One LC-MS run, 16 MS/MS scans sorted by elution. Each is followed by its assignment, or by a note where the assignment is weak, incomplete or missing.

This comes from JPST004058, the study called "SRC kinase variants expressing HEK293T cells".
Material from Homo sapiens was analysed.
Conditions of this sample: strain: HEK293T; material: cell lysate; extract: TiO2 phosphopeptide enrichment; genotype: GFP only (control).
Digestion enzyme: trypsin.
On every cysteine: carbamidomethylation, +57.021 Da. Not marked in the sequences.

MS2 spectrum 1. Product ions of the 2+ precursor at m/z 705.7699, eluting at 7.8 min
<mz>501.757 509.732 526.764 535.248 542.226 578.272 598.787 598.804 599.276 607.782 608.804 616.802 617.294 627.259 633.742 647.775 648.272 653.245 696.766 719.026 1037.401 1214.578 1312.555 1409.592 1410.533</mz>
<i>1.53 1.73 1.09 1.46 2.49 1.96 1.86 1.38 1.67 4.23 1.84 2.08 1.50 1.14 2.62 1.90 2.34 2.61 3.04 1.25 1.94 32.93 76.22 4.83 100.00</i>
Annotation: y4+ (542.23); y10++ (633.74); b6+ (653.25); b10-H3PO4+ (1037.40); parent-H2O++ (696.77); parent+ (1410.53)
Match: SGS[Phospho]QGRTDS[Phospho]VEK
Match probability: 0.75
Runners-up: S[Phospho]GSQGRTDS[Phospho]VEK (0.10); something unlisted (0.15)
The peaks do not settle the modification site.

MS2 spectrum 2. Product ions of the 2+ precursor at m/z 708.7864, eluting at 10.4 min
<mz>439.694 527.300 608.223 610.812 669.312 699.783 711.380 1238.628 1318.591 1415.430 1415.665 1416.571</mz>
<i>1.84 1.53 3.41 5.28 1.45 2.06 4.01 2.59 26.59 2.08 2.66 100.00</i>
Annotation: y5+ (527.30); y7+ +PS (711.38); y8++ +S[Phospho] (439.69); b5-H3PO4+ (608.22); parent-H2O++ (699.78); parent+ (1416.57)
Match: S[Phospho]RSQS[Phospho]PSPSPAR
Match probability: 0.50
Runners-up: SRS[Phospho]QS[Phospho]PSPSPAR (0.30); something unlisted (0.20)
The peaks do not settle the modification site.
From protein: CLK4-associating serine/arginine rich protein (CLASRP, Q8N2M8)

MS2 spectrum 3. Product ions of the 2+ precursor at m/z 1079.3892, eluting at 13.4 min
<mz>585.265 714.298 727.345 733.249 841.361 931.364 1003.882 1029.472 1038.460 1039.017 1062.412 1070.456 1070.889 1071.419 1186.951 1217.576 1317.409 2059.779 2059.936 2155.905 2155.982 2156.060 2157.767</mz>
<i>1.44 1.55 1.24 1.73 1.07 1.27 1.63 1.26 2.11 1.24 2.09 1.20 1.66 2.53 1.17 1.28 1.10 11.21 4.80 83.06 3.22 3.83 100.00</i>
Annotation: y7+ (841.36); b11+ (1317.41); parent-NH3++ (1070.89); parent+ (2157.77)
Match: HIVS[Phospho]NDSSDS[Phospho]DDESHEPK
Match probability: 0.10
Runners-up: HIVSNDS[Phospho]SDS[Phospho]DDESHEPK (0.10); HIVS[Phospho]NDS[Phospho]SDSDDESHEPK (0.10); HIVS[Phospho]NDSS[Phospho]DSDDESHEPK (0.10); something unlisted (0.60)
The peaks do not settle the modification site.

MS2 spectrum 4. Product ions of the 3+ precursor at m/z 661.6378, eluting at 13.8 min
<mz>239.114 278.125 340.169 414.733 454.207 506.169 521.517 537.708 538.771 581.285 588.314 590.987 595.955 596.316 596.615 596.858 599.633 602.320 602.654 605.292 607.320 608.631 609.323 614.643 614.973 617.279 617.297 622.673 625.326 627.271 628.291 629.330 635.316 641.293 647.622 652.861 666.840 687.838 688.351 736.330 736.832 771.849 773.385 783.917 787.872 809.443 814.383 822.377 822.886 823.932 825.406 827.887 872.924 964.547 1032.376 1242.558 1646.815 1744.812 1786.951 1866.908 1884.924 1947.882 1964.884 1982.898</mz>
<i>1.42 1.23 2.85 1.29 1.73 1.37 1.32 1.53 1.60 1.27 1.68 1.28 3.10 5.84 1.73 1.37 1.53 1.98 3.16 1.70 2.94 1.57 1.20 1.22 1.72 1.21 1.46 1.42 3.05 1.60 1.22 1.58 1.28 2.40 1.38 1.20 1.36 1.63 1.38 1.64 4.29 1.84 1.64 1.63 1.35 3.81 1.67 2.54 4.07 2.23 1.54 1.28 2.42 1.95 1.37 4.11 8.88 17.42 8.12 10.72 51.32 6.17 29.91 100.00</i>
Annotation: y8++ (454.21); y9++ +S[Phospho] (537.71); y13++ (736.33); y14++ +A (771.85); y15++ +T (822.38); y16+ +T (1744.81); b2+ +TH (239.11); b6+ (625.33); y8-H3PO4+ (809.44); y15-H3PO4++ (773.39); y16-H3PO4+ (1646.82); b6-H2O+ (607.32); b12-H3PO4+ (1242.56); parent+ (1982.90)
Match: THTTALAGRS[Phospho]PS[Phospho]PASGRR
Match probability: 0.70
Runners-up: THTTALAGRS[Phospho]PSPAS[Phospho]GRR (0.15)
The peaks do not settle the modification site.
From protein: Serine/arginine repetitive matrix protein 2 (SRRM2, Q9UQ35)

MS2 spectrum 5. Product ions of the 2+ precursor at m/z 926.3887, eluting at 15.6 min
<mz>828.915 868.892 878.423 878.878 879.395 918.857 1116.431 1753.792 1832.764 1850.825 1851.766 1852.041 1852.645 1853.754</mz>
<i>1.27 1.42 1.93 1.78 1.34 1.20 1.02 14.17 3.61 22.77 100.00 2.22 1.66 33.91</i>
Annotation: parent+ (1851.77)
Match: S[Phospho]SARLSQSSQDSS[Phospho]PVR
Match probability: 0.10
Runners-up: SS[Phospho]ARLSQSSQDSS[Phospho]PVR (0.10); SSARLS[Phospho]QSSQDSS[Phospho]PVR (0.05); SSARLSQS[Phospho]SQDSS[Phospho]PVR (0.05); something unlisted (0.70)
The peaks do not settle the modification site.

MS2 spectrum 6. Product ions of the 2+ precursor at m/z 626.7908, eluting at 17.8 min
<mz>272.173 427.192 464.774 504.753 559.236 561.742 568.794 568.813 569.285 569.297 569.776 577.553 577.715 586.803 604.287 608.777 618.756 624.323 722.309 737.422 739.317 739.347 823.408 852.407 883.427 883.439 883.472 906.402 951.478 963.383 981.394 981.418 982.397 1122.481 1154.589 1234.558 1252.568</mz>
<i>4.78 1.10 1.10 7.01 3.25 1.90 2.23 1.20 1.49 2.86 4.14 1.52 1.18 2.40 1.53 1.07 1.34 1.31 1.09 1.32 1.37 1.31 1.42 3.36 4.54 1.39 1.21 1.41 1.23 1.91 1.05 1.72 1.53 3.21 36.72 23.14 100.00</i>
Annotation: y2+ +PR (272.17); y6+ (739.32); y7+ +L (852.41); y8+ +V (951.48); y9++ +G (504.75); b9+ (981.39); y6-NH3+ (722.31); b9-H3PO4+ (883.43); b9-H2O+ (963.38); parent+ (1252.57)
Match: EDGVLGSRS[Phospho]PR
Match probability: 0.75
Runners-up: EDGVLGS[Phospho]RSPR (0.15)
The peaks do not settle the modification site.
From protein: Protein FAM193A (FAM193A, P78312)

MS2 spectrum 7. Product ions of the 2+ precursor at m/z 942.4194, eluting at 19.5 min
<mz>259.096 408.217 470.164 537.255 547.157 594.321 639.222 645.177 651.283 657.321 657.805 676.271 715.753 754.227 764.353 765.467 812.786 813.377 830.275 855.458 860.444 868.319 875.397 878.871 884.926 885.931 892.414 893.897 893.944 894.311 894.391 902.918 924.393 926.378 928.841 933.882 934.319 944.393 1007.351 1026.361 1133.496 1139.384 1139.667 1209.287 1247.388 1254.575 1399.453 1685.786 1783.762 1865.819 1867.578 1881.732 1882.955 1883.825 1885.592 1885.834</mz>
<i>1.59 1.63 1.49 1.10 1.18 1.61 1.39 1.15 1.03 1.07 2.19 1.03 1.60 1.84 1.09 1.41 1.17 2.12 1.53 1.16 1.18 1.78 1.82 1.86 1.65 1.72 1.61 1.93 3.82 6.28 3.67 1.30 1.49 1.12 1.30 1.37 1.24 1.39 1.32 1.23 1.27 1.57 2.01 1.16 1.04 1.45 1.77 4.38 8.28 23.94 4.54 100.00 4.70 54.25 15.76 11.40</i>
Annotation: y16++ (813.38); b2+ +EE (259.10); y4-H2O+ (470.16); b9-H2O+ (894.39); parent+ (1883.83)
Match: EEPVSSGPEEAVGKSSS[Phospho]K
Match probability: 0.20
Runners-up: EEPVSSGPEEAVGKS[Phospho]SSK (0.15); EEPVSSGPEEAVGKSS[Phospho]SK (0.15); EEPVSS[Phospho]GPEEAVGKSSSK (0.05); something unlisted (0.45)
The peaks do not settle the modification site.

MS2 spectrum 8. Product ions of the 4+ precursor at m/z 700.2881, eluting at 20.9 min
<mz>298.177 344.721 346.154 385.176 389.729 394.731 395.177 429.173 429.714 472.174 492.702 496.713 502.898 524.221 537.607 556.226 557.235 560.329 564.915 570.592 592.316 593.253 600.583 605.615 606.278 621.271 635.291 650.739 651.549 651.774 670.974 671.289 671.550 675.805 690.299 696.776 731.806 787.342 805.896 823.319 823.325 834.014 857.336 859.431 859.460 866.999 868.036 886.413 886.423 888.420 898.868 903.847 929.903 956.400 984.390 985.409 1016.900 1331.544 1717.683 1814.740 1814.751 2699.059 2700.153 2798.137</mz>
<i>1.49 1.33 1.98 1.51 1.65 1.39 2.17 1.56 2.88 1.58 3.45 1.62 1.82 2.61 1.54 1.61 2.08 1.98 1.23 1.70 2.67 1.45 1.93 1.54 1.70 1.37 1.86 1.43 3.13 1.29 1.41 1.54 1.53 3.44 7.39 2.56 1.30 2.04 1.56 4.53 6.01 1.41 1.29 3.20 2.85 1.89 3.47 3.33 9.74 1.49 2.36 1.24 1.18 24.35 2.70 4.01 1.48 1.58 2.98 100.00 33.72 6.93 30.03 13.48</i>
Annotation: y5+ (635.29); y8++ +PEM (496.71); y11+ +HSD (1331.54); y14+ +QEE (1717.68); y15+ +P (1814.74); y22+ (2699.06); b4+ (524.22); b5+ +P (621.27); b8+ +S[Phospho]PV (984.39); b8++ (492.70); b15++ (903.85); b17++ +PE (1016.90); y15-H2O++ (898.87); b6-H3PO4+ (690.30); b7-H3PO4+ (787.34); b8-H3PO4+ (886.42); a8+ (956.40); parent-H3PO4++++ (675.81)
Match: VTRS[Phospho]PS[Phospho]PVPQEEHSDPEMTEEEK
Match probability: 0.80
Runners-up: VT[Phospho]RSPS[Phospho]PVPQEEHSDPEMTEEEK (0.15)
The peaks do not settle the modification site.
From protein: Arginine/serine-rich protein PNISR (PNISR, Q8TF01)

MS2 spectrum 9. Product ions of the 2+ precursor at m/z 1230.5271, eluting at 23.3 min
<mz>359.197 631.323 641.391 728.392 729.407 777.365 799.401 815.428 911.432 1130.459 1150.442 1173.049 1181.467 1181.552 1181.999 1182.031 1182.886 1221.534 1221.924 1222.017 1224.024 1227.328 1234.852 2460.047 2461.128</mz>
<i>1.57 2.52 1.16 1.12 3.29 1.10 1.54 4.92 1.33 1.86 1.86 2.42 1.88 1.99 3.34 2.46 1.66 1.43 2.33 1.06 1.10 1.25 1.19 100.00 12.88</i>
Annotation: y6+ (631.32); b4+ (359.20); b8+ (728.39); b9+ +S (815.43); parent-H3PO4++ (1181.55); parent-H2O++ (1221.53); parent-NH3++ (1222.02); parent+ (2460.05)
Match: ALSSAVQASPTS[Phospho]PGGSPSS[Phospho]PSSGQR
Match probability: 0.15
Runners-up: ALSSAVQASPTSPGGS[Phospho]PSS[Phospho]PSSGQR (0.10); ALSSAVQASPTS[Phospho]PGGS[Phospho]PSSPSSGQR (0.10); something unlisted (0.65)
The peaks do not settle the modification site.

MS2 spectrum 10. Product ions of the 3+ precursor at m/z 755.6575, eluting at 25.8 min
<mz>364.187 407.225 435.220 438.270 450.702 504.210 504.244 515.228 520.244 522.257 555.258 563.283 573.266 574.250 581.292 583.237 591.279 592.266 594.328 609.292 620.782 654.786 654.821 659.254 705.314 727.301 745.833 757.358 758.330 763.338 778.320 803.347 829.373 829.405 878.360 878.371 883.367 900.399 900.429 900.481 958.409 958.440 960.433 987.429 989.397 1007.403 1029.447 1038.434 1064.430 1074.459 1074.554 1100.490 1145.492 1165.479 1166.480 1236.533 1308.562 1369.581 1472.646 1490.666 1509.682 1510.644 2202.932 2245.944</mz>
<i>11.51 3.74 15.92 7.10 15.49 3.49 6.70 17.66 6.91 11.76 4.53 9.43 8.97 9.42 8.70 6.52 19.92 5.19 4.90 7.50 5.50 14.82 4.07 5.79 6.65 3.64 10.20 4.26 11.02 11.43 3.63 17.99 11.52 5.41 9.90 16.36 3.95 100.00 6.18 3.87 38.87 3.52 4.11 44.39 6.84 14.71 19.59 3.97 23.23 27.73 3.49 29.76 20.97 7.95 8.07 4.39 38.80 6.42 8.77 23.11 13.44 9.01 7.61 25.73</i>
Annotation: y4+ (438.27); y7+ +ASS[Phospho] (763.34); y8+ +D (878.37); y9+ +E (1007.40); y9++ (504.21); y10+ +G (1064.43); y11+ +T (1165.48); y11++ (583.24); y12+ +A (1236.53); b5+ (659.25); b6+ +V (758.33); b7+ +A (829.37); b8+ +E (958.41); b9+ +A (1029.45); b9++ (515.23); b10+ +A (1100.49); y6-H3PO4+ (594.33); y9-H2O+ (989.40); b11-H2O++ (592.27); b12-H2O++ (620.78); b13-H2O+ (1369.58); b15-H2O++ (778.32); y11+ 13C (1166.48)
Match: [Acetyl]-SDEREVAEAATGEDASS[Phospho]PPPK
Match probability: 0.85
Runners-up: [Acetyl]-SDEREVAEAATGEDAS[Phospho]SPPPK (0.15)
The peaks do not settle the modification site.
Modified residues: acetylation on the N-terminus and phosphorylation on S17; From protein: Synaptic vesicle membrane protein VAT-1 homolog (VAT1, Q99536)

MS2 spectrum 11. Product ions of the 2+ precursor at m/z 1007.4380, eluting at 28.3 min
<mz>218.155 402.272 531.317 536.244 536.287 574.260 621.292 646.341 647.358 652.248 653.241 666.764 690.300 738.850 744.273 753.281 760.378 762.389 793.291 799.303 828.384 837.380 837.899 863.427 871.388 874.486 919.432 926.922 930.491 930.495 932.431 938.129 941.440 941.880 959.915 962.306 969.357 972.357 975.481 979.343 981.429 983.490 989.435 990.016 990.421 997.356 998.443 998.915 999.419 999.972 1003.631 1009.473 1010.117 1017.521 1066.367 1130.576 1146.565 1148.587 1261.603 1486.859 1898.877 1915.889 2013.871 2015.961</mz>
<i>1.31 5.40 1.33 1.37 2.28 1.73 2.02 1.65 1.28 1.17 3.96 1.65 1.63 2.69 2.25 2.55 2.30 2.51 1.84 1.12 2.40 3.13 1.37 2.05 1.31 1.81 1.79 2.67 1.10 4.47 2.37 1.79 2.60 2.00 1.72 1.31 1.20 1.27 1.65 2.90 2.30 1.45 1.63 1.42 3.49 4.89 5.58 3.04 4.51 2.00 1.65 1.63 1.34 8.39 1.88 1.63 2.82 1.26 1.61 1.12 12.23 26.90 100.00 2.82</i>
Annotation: y4+ (402.27); y5+ +E (531.32); y6+ +D (646.34); y7+ +N (760.38); y9+ +GL (930.49); y10+ +S (1017.52); y11+ +E (1146.57); y12+ +D (1261.60); y14++ +NT (738.85); b6+ (753.28); b8+ +DE (997.36); y16-H3PO4++ (837.38); b8-H2O+ (979.34); b9-H2O+ (1066.37); a8+ (969.36); parent-H2O++ (998.44); parent-NH3++ (998.92); parent+ (2013.87); parent-NH3++ 13C (999.42)
Match: ELS[Phospho]QNTDESGLNDEAIAK
Match probability: 0.80
Runners-up: ELSQNT[Phospho]DESGLNDEAIAK (0.20)
The peaks do not settle the modification site.
From protein: Replication factor C subunit 1 (RFC1, P35251)

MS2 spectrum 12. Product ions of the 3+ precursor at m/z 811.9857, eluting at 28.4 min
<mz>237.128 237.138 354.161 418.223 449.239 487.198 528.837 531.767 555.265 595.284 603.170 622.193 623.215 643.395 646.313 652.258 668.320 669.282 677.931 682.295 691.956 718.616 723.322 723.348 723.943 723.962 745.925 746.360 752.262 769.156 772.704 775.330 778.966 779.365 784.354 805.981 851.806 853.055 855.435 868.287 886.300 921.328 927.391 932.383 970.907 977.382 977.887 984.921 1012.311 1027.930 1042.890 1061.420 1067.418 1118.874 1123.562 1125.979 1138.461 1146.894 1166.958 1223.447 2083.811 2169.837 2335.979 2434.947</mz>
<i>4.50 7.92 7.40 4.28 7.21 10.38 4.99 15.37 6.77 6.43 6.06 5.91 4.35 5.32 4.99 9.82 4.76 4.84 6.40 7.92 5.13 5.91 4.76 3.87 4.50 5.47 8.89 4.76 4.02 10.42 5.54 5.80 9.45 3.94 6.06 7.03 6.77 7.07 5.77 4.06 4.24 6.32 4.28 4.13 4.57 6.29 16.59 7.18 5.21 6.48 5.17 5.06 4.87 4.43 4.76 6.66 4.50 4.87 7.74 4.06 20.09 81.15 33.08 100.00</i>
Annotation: y3+ +HHR (449.24); y6++ +ISW (418.22); y12++ (775.33); y15++ +CED (977.38); y17+ +SE (2169.84); y18++ +Y (1166.96); b5-H2O+ (623.22); b6-H2O+ (752.26); parent-H2O+++ (805.98)
Match: TYSECEDGTY[Phospho]SPEISWHHR
Match probability: 0.80
Runners-up: TYSECEDGTYS[Phospho]PEISWHHR (0.10); something unlisted (0.10)
The peaks do not settle the modification site.
From protein: Phosphatidylserine synthase 1 (PTDSS1, P48651)

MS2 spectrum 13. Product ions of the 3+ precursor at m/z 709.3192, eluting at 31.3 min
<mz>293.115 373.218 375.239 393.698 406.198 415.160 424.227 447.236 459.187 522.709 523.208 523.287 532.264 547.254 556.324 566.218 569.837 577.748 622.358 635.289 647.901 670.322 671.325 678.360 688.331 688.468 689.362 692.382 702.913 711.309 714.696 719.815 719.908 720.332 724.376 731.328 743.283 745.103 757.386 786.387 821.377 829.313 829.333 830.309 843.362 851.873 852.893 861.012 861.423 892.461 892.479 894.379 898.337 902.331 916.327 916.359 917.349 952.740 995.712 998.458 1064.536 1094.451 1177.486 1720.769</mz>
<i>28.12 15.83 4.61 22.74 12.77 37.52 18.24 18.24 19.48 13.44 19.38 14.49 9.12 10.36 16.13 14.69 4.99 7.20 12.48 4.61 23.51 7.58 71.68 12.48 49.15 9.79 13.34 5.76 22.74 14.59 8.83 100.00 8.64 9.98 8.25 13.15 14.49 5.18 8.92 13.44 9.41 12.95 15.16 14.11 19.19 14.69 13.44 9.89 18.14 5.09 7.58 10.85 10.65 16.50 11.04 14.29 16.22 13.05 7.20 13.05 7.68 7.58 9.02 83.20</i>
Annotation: y3+ +PTR (373.22); y7+ (829.31); y7++ (415.16); y8+ +S (916.33); y9++ +Q (522.71); y10++ +S (566.22); y13++ +PPL (719.82); y16+ +PGQ (1720.77); b2+ +EY (293.12); b3+ +I (406.20); b6+ +PGQ (688.33); y7-H3PO4+ (731.33); y8-H2O+ (898.34); y13-NH3++ (711.31); y16-H2O++ (851.87); b6-H2O+ (670.32); b10-H2O+ (1064.54); int PPLSQ (523.29)
Match: EYIPGQPPLSQSSDSS[Phospho]PTR
Match probability: 0.60
Runners-up: EYIPGQPPLSQSSDS[Phospho]SPTR (0.20); EYIPGQPPLSQSS[Phospho]DSSPTR (0.10)
The peaks do not settle the modification site.
From protein: Bifunctional glutamate/proline--tRNA ligase (EPRS1, P07814)

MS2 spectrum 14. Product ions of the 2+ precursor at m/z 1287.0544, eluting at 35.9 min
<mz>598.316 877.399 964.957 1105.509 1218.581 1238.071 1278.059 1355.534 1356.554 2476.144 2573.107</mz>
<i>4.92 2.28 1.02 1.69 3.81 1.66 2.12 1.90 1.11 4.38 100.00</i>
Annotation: y5+ (598.32); y12+ (1355.53); b8+ (877.40); b10+ +EV (1105.51); b11+ +I (1218.58); parent-H3PO4++ (1238.07); parent-H2O++ (1278.06); parent+ (2573.11)
Match: YETPSDAIEVIS[Phospho]PASS[Phospho]PAPPQEK
Match probability: 0.40
Runners-up: YETPSDAIEVIS[Phospho]PAS[Phospho]SPAPPQEK (0.10); YETPSDAIEVISPAS[Phospho]S[Phospho]PAPPQEK (0.05); something unlisted (0.45)
The peaks do not settle the modification site.

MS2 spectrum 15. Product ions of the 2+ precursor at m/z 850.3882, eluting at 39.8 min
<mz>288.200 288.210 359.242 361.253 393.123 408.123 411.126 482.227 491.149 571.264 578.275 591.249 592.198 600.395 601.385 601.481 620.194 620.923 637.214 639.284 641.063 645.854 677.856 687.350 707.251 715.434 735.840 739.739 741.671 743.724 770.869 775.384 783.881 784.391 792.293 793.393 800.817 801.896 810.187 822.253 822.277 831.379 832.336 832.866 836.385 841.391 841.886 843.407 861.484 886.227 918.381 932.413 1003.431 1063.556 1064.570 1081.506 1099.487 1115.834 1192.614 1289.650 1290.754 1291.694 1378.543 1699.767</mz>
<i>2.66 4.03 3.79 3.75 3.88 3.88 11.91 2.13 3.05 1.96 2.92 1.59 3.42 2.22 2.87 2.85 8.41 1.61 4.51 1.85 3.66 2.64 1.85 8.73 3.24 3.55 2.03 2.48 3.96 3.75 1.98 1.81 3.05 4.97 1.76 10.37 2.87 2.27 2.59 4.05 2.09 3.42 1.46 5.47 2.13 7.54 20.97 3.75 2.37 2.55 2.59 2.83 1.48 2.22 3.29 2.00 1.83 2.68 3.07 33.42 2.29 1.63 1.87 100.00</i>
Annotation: y2+ +LR (288.20); y3+ +A (359.24); y5+ +LQ (600.40); y7+ +FN (861.48); y9+ +SD (1063.56); y10+ +E (1192.61); y11+ +P (1289.65); y12++ +T[Phospho] (735.84); b3+ +QTT[Phospho] (411.13); b5+ +PE (637.21); b3-H2O+ (393.12); b4-NH3+ (491.15); b5-NH3+ (620.19); b7-NH3+ (822.25); parent-H2O++ (841.39); parent-NH3++ (841.89); parent+ (1699.77)
Match: QTT[Phospho]PESDFNLQALR
Match probability: 0.90
Runners-up: QT[Phospho]TPESDFNLQALR (0.10)
The peaks do not settle the modification site.
Modified residues: phosphorylation on T3; From protein: HAUS augmin-like complex subunit 6 (HAUS6, Q7Z4H7)

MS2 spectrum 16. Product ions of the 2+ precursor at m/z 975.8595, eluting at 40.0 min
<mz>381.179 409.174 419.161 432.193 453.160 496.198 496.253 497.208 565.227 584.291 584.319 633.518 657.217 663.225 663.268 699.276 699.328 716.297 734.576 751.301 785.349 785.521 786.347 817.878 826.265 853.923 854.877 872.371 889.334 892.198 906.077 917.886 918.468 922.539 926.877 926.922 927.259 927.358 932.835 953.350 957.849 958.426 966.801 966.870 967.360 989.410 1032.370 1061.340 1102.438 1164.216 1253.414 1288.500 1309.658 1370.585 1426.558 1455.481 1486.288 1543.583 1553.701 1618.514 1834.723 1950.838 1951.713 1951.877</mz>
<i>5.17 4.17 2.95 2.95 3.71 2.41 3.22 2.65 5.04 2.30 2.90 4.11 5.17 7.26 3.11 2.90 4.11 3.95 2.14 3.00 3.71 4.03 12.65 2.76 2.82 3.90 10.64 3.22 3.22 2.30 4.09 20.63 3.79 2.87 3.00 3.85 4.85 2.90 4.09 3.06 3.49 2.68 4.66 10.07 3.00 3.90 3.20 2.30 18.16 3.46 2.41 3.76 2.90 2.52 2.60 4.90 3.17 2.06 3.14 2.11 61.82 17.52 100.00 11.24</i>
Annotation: y3+ +YWK (496.25); y6+ +SDS (785.35); y7+ +S (872.37); y9+ +DD (1102.44); y10+ +W (1288.50); b4+ (409.17); b5+ +S (496.20); b11+ (1253.41); b13+ +DS (1455.48); b14+ +Y (1618.51); b6-H3PO4+ (565.23); b7-H3PO4+ (751.30); b9-H2O+ (1061.34); a4+ (381.18); parent-H3PO4++ (926.88); parent-H2O++ (966.87); parent-NH3++ (967.36)
Match: SSSFSS[Phospho]WDDSSDSYWK
Match probability: 0.70
Runners-up: SSSFS[Phospho]SWDDSSDSYWK (0.25)
The peaks do not settle the modification site.
From protein: ADP-ribosylation factor GTPase-activating protein 3 (ARFGAP3, Q9NP61)